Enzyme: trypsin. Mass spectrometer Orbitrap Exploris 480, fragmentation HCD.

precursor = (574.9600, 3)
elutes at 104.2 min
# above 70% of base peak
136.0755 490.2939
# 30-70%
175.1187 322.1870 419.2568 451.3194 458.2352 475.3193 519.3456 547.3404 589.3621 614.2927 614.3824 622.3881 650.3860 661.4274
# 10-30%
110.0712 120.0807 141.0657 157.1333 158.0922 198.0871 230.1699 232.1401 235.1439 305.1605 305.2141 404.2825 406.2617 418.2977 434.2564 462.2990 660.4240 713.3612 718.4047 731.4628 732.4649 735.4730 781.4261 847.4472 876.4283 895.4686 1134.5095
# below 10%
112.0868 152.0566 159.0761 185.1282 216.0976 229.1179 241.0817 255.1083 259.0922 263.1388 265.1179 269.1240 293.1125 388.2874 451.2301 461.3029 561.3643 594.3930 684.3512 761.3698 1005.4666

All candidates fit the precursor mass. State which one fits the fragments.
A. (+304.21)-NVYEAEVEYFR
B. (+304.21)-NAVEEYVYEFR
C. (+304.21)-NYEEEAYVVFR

Answer: B

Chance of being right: 99%
Explained peaks: {"112.09": "imm(R-NH3)", "120.08": "imm(F)", "136.08": "imm(Y)", "158.09": "y1-NH3", "175.12": "y1", "305.16": "y2-NH3", "305.21": "whole tag", "322.19": "y2", "419.26": "b1", "451.23": "y3", "462.30": "a2", "490.29": "b2", "561.36": "a3", "589.36": "b3", "614.29": "y4", "713.36": "y5", "718.40": "b4", "847.45": "b5", "876.43": "y6", "1005.47": "y7", "1134.51": "y8"}